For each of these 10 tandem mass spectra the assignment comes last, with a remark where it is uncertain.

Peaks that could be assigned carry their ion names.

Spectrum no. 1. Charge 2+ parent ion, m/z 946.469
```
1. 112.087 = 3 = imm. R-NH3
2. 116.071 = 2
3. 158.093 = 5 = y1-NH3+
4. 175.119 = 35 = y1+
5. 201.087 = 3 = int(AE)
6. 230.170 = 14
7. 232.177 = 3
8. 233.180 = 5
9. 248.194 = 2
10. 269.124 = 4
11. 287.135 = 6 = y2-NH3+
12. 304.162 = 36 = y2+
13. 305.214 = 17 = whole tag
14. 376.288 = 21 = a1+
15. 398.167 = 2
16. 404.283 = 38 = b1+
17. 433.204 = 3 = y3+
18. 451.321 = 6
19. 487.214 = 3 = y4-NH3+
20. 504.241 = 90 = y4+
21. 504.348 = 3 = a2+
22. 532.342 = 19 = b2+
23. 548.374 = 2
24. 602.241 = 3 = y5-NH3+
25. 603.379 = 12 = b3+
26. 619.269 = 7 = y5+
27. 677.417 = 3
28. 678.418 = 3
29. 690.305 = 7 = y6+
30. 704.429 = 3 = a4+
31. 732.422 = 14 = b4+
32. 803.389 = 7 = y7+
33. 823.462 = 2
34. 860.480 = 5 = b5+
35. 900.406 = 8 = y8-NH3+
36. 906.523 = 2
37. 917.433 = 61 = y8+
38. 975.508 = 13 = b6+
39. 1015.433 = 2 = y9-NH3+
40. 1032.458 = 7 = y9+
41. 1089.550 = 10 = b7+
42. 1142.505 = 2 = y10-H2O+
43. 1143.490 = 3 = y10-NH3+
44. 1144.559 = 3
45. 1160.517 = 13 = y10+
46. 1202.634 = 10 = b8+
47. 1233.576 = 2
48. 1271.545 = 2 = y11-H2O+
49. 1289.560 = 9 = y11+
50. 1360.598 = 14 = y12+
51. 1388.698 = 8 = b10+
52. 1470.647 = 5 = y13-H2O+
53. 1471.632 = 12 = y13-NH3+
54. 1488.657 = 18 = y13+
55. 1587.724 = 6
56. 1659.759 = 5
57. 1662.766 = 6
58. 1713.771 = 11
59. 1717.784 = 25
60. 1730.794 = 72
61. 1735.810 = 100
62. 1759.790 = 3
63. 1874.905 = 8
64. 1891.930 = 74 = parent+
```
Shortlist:
* (tmtpro)-VQAEQDNLADAEER (prob. 99%)
Formula: C71[13C]7H127N21[15N]2O31 | Matched intensity: 68% | From protein: Myosin-7 (MYH7, P12883) | Precursor neutral mass: 1890.923 Da | Termini: one end was not made by the enzyme

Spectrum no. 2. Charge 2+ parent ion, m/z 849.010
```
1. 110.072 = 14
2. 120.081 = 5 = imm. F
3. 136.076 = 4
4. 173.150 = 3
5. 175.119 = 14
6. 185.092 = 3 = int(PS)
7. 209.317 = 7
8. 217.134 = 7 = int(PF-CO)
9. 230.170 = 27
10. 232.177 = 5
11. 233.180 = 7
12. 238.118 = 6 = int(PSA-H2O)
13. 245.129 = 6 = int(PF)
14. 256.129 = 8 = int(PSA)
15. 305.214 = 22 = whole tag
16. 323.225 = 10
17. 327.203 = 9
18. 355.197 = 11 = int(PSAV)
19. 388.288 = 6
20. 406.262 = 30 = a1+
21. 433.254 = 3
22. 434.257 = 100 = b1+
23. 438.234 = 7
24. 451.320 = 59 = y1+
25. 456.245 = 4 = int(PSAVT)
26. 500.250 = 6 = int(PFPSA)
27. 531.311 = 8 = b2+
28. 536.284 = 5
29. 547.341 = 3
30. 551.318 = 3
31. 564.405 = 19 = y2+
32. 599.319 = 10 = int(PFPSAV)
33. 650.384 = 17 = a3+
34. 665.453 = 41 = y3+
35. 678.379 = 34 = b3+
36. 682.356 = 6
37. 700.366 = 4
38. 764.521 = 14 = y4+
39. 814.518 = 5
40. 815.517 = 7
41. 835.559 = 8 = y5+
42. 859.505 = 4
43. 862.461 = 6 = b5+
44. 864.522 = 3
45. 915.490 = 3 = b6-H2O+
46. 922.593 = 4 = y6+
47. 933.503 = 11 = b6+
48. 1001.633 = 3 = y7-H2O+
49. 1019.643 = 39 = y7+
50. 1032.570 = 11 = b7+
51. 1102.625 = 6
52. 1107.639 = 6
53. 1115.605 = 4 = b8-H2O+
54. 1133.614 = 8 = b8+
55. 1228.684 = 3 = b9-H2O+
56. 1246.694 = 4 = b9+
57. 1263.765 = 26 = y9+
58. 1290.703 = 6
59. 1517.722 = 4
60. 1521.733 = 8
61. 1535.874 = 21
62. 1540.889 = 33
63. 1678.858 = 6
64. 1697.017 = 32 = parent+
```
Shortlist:
* (tmtpro)-EPFPSAVTIK(tmtpro) (prob. 99%)
Formula: C67[13C]14H131N13[15N]4O21 | Matched intensity: 70% | From protein: Voltage-dependent calcium channel subunit alpha-2/delta-1 (CACNA2D1, P54289) | Precursor neutral mass: 1696.005 Da | Termini: one end was not made by the enzyme

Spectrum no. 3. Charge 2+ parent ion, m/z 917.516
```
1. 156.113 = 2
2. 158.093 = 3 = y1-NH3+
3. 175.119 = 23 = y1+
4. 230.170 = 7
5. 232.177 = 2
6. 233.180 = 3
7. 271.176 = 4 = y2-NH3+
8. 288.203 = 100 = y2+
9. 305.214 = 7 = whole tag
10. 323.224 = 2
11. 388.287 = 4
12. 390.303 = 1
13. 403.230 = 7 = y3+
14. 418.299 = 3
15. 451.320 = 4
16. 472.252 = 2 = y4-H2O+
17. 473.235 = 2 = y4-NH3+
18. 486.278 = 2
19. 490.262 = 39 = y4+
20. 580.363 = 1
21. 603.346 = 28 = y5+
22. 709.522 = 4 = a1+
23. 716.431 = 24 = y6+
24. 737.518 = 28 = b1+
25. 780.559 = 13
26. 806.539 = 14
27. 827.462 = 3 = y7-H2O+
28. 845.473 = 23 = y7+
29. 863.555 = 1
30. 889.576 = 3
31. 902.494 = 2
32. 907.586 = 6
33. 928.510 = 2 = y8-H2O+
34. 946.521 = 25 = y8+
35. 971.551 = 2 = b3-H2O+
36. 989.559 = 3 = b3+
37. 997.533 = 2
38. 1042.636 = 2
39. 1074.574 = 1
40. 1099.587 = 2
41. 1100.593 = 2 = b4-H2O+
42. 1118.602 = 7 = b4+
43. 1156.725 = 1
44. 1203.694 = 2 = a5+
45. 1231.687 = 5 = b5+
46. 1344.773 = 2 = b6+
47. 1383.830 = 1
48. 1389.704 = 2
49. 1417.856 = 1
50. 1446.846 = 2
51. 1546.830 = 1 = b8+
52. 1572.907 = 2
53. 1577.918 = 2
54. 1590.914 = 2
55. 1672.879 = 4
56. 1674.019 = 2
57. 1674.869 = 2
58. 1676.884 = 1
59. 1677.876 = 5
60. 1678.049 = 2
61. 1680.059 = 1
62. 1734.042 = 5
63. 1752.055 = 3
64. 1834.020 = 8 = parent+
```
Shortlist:
* (tmtpro)-K(tmtpro)C(triox)TELISDIR (prob. 90%)
Formula: C65[13C]14H138N16[15N]4O26S | Matched intensity: 75% | From protein: Nebulette (NEBL, O76041) | Precursor neutral mass: 1833.017 Da

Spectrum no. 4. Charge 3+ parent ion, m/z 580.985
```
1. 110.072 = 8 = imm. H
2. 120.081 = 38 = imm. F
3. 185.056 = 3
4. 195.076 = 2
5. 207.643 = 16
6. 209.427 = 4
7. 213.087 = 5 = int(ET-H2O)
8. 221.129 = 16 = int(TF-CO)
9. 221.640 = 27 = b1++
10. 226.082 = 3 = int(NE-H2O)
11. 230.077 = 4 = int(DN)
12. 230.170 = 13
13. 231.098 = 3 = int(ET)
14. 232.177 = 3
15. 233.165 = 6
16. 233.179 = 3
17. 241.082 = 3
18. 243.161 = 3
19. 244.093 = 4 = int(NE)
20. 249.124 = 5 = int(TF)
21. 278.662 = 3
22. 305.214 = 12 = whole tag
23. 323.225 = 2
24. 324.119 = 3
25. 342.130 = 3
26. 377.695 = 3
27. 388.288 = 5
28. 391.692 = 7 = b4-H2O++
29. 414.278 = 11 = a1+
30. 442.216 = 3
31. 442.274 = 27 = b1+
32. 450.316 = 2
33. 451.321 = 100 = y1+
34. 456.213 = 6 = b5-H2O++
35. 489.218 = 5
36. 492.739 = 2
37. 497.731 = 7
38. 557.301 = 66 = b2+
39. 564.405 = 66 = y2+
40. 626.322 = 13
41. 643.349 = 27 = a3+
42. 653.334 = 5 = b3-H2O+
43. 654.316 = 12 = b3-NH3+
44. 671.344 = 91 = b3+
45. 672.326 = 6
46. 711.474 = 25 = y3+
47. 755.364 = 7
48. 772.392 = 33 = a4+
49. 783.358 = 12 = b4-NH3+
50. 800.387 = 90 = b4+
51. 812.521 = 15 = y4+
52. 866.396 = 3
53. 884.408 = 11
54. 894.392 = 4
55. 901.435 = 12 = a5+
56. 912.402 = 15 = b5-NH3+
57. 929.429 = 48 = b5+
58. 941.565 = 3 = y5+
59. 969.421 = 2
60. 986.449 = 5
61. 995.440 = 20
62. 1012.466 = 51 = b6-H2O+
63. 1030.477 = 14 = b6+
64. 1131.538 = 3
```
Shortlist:
* (tmtpro)-HDNEETFLK(tmtpro) (prob. 99%)
Formula: C65[13C]14H123N15[15N]4O24 | Matched intensity: 84% | From protein: Albumin (ALB, P02768) | Precursor neutral mass: 1739.933 Da | Termini: one end was not made by the enzyme

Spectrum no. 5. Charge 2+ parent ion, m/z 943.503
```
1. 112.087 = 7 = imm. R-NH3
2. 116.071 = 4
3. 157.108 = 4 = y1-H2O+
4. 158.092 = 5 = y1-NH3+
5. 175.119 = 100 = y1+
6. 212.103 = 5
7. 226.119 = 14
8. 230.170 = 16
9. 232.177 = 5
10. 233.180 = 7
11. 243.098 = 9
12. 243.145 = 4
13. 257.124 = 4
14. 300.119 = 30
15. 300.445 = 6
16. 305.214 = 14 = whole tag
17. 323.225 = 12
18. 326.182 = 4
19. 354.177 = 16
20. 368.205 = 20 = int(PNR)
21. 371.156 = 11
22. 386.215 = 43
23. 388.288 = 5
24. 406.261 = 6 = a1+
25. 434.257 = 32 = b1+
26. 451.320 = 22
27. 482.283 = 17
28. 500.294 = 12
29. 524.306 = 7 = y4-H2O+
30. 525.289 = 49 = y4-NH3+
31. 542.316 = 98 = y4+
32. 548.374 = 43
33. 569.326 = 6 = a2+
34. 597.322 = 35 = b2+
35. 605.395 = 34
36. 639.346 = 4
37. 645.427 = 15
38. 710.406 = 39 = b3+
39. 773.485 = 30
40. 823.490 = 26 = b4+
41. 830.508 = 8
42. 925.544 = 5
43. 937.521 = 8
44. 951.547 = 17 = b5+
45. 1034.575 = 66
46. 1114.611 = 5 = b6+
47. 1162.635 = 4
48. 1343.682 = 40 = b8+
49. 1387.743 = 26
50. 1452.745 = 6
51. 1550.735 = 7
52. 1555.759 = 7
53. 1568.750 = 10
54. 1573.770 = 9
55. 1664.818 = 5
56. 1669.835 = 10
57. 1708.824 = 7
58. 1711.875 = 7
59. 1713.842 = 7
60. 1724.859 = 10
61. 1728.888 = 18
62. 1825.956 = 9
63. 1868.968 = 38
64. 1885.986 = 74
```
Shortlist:
* (tmtpro)-EYLLQYNDPNRR at M+1 (prob. 99%)
Formula: C77[13C]7H130N22[15N]2O25 | Matched intensity: 42% | From protein: NADH dehydrogenase [ubiquinone] 1 beta subcomplex subunit 4 (NDUFB4, O95168) | Precursor neutral mass: 1884.991 Da (M+1 peak)

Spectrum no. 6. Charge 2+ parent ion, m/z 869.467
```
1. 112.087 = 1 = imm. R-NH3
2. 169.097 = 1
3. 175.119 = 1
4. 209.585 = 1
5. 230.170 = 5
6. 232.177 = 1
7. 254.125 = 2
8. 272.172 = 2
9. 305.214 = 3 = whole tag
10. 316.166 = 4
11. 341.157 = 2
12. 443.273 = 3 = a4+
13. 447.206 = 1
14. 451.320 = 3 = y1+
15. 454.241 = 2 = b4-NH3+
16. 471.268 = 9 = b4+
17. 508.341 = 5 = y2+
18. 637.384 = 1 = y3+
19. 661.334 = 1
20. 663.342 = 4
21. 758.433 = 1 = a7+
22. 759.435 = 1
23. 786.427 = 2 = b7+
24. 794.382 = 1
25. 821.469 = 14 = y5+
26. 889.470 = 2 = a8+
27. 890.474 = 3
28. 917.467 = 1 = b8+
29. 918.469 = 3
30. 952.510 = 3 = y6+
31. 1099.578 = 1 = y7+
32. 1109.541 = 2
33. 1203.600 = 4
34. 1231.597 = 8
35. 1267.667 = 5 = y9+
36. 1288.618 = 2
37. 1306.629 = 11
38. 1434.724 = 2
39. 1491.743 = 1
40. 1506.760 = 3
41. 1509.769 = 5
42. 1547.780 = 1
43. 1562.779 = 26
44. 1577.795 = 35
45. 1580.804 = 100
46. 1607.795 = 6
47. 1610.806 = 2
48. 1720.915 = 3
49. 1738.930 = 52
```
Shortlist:
* ISNRPAFMPSEGK(tmtpro) (prob. 45%)
* LSNRPAFMPSEGK(tmtpro) (prob. 45%)
Leucine and isoleucine cannot be told apart here.
Precursor neutral mass: 1736.919 Da

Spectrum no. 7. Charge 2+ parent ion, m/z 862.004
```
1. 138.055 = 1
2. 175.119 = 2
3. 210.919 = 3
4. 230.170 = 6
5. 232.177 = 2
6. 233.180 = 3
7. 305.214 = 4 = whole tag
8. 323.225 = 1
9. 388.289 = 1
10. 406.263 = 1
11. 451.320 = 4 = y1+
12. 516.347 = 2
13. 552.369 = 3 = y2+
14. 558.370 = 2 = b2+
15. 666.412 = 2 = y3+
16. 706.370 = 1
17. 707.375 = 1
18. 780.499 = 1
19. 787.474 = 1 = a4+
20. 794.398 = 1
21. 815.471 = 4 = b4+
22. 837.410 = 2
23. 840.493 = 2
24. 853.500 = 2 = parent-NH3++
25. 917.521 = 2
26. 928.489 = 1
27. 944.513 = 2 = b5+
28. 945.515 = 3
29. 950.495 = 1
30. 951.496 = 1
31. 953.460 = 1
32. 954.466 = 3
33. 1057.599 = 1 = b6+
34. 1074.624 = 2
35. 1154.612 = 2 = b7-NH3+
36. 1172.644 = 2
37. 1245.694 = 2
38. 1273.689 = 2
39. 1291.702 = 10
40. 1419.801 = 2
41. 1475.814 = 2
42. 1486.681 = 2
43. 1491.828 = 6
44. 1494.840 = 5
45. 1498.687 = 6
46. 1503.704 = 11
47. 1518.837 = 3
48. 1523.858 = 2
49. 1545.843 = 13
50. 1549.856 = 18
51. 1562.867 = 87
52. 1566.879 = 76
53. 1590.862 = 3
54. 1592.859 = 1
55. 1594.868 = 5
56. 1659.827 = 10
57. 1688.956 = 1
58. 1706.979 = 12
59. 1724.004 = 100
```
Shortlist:
* (tmtpro)-PRQEELNTK(tmtpro) (prob. 90%)
Formula: C62[13C]14H129N17[15N]4O23 | Matched intensity: 6% | From protein: Myosin light chain 3 (MYL3, P08590) | Precursor neutral mass: 1721.993 Da

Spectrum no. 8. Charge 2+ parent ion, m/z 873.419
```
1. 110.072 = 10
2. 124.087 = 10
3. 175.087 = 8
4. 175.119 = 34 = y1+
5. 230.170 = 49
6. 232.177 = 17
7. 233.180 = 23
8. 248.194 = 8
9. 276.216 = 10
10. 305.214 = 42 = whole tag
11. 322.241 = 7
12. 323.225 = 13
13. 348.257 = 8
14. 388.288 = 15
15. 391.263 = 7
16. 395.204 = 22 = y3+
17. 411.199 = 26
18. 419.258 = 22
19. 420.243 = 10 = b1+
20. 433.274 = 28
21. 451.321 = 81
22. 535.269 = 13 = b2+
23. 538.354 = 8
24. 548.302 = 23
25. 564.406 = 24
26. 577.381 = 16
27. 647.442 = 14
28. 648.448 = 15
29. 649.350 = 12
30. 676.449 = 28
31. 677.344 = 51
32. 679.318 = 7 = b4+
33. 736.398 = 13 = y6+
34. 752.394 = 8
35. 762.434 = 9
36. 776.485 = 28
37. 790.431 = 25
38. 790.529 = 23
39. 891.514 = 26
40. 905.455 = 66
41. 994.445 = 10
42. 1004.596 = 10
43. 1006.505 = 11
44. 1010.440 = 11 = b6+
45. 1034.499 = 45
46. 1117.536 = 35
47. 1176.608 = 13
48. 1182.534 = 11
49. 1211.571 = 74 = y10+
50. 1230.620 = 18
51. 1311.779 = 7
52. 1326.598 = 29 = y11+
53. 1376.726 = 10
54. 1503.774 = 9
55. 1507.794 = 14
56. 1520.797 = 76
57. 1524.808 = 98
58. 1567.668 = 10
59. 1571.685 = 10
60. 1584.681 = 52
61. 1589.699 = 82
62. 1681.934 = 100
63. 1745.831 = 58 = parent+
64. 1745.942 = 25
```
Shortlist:
* (tmtpro)-DDGSW(ox)EVIEGYR (prob. 35%)
Precursor neutral mass: 1744.823 Da

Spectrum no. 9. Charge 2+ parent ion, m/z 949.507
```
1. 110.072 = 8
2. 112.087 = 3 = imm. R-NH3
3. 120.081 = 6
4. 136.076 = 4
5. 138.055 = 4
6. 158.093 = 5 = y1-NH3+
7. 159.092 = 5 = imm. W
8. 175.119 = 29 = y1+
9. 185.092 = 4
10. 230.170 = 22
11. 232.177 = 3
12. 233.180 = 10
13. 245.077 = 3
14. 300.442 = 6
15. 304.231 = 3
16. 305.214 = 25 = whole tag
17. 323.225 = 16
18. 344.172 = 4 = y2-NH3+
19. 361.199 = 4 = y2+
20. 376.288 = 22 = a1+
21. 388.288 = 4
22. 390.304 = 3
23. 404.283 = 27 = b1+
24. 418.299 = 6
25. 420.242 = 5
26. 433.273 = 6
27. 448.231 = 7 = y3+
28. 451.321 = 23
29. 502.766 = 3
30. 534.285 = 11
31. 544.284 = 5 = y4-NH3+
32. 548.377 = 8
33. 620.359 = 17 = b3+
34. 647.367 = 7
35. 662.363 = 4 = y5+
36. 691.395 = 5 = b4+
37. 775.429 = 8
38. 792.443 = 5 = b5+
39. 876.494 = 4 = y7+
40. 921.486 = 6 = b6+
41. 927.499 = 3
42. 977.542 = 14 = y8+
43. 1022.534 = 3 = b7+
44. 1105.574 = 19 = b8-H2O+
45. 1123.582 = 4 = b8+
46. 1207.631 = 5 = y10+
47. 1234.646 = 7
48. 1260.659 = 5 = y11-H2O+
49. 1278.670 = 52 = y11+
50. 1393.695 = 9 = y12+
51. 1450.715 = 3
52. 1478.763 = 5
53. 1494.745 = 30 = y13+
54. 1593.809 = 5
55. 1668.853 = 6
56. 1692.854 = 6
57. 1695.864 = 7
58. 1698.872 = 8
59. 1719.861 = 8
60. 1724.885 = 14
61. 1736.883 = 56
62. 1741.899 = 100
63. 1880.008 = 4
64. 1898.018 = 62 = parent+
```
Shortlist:
* (tmtpro)-VTDATETTITISWR (prob. 90%)
Formula: C77[13C]7H137N19[15N]2O28 | Matched intensity: 48% | From protein: Fibronectin (FN1, P02751) | Precursor neutral mass: 1896.999 Da

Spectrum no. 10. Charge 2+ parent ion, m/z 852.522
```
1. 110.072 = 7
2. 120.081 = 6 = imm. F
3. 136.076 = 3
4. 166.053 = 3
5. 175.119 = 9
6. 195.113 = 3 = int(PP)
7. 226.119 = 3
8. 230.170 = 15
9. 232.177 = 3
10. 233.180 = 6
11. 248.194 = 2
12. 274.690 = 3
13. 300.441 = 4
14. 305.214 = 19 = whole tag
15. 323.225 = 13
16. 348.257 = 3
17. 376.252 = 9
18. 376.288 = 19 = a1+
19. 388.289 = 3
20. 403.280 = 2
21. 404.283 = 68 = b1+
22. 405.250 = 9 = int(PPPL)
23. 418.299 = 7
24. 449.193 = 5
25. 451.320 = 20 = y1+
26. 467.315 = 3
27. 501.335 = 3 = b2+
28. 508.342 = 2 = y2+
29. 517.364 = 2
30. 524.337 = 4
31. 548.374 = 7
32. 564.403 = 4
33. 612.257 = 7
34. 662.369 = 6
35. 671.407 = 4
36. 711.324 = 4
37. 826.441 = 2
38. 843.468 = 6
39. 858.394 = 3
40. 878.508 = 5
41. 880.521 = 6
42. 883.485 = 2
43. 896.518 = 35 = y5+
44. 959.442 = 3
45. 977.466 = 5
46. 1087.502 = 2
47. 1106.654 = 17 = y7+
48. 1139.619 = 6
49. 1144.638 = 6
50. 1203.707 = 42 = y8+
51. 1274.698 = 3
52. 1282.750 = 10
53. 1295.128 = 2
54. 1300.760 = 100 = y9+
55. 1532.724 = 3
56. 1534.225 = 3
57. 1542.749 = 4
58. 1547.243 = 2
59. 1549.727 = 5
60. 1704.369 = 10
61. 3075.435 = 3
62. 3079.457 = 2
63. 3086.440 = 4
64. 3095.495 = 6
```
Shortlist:
* (tmtpro)-VPPPLP(ox)QFGK(tmtpro) (prob. 25%)
Precursor neutral mass: 1703.029 Da

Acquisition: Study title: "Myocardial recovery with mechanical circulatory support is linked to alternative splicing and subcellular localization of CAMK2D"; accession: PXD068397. Origin (species): Homo sapiens. Protease: trypsin. The experiment used Q Exactive HF-X as its mass spectrometer. Multiply charged fragments may be listed at their singly charged m/z, since the data were charge-deconvoluted.